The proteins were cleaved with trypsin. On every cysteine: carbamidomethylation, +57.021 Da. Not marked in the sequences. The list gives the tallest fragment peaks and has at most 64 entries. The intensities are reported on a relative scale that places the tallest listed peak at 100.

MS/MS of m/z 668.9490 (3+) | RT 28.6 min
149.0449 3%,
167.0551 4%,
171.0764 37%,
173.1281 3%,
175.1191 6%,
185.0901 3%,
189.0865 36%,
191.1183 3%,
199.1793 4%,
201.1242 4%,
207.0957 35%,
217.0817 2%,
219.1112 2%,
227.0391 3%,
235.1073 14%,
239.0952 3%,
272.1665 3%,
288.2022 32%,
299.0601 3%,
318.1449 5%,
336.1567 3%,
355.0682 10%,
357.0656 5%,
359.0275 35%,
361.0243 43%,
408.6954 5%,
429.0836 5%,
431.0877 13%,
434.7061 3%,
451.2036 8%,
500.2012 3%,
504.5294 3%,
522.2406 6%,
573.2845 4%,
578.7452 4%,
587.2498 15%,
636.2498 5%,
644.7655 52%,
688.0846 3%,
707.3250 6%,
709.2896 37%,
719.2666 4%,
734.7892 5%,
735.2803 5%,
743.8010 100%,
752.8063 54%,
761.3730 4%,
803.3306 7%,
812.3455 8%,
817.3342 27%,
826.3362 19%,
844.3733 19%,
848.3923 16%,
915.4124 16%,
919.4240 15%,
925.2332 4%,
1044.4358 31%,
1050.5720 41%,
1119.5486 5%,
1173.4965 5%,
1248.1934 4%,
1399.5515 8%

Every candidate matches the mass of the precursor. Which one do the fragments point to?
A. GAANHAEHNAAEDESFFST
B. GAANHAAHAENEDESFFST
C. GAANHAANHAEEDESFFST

Answer: C, GAANHAANHAEEDESFFST. Matching the b and y ions to the spectrum gives 9 for A, 9 for B and 12 for C.

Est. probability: 99%
Identified fragments: y2 (207.10), b5 (451.20), b6 (522.24), b8 (707.33), b9 (844.37), b10 (915.41), b12 (1173.50), b12(2+) (587.25), b13(2+) (644.77), b14(2+) (709.29), b15(2+) (752.81), b16(2+) (826.34), y2-H2O (189.09), y3-H2O (336.16), b12-NH3(2+) (578.75), b13-NH3(2+) (636.25), b14-H2O (1399.55), b15-H2O(2+) (743.80), b16-H2O(2+) (817.33), ES internal (217.08), SF internal (235.11)